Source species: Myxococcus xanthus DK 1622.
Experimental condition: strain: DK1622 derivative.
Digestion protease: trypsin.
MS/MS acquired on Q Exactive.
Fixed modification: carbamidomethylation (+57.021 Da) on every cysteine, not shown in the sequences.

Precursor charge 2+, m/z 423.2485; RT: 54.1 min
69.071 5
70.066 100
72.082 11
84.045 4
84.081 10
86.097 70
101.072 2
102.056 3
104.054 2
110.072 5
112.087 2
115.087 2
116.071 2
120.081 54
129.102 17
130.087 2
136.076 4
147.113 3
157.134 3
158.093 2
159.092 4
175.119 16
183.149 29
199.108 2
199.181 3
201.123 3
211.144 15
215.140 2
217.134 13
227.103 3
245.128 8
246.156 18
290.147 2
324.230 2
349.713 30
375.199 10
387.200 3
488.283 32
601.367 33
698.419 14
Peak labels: 70.066: P immonium, 84.045: E-H2O immonium, 86.097: L/I immonium, 102.056: E immonium, 112.087: R-NH3 immonium, 120.081: F immonium, 158.093: y1-NH3+, 175.119: y1+, 183.149: int PL-CO, 211.144: int PL, 217.134: a2+, 245.128: b2+, 246.156: y2+, 324.230: int PLL, 349.713: y6++, 375.199: y3+, 488.283: y4+, 601.367: y5+, 698.419: y6+
Best hit: FPLLEAR
Posterior probability: 99%
Next best: n/a
Calculated monoisotopic mass: 844.4807 Da
Error: +2.1 ppm
Bonds covered: 6 of 6
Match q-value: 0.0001
Measured neutral mass: 844.482 Da
Residues whose order the peaks leave open: none